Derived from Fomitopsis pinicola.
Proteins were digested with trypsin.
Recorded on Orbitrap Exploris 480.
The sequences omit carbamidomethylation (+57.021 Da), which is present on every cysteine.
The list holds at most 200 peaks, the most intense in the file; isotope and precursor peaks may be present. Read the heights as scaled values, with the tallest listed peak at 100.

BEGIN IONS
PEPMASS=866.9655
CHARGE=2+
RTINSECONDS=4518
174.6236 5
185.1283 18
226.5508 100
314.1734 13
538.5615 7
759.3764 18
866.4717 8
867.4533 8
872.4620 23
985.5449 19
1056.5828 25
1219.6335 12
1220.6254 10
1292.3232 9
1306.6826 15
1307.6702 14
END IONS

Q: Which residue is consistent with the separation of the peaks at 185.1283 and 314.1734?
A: Difference 129.0451, in line with glutamate (E) (residue mass 129.0426).

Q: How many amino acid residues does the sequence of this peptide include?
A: A total of 15 residues.

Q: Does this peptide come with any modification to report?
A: No, none.

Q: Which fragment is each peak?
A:
185.1283: b2
314.1734: b3
759.3764: y6
872.4620: y7
985.5449: y8
1056.5828: y9
1219.6335: y10
1306.6826: y11

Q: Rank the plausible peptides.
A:
1. ALELSYALINEQNVR (very high)